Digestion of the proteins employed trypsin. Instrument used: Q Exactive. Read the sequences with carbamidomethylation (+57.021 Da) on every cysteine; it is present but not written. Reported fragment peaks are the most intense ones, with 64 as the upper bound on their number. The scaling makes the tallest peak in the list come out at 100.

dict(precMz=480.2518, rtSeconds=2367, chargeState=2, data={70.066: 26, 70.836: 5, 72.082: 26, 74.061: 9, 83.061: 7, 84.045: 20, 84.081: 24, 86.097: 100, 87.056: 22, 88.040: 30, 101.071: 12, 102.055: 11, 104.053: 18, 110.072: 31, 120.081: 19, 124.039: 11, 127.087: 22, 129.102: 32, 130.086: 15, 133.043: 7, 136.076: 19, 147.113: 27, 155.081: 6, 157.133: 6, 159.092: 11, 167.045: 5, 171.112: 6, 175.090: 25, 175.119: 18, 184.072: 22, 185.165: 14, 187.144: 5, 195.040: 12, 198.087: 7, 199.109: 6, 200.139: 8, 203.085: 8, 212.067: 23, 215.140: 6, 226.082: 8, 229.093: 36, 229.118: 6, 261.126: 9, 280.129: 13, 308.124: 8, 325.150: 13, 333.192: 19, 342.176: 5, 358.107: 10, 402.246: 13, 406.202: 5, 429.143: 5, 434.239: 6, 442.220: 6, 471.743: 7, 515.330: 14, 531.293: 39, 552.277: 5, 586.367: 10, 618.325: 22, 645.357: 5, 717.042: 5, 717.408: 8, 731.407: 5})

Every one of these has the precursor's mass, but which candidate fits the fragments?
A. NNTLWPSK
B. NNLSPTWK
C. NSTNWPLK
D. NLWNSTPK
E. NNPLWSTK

The answer is B. The matched b and y ions number 3 for A, 8 for B, 1 for C, 1 for D and 3 for E.

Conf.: 99%
Fragment assignments: y1 (147.113), y2 (333.192), y3 (434.239), y4 (531.293), y5 (618.325), y6 (731.407), b2 (229.093), b3 (342.176), y1-H2O (129.102), y1-NH3 (130.086), b2-NH3 (212.067), b3-NH3 (325.150), a1 (87.056), imm(P) (70.066), imm(T) (74.061), imm(K-NH3) (84.081), imm(L/I) (86.097), imm(W) (159.092)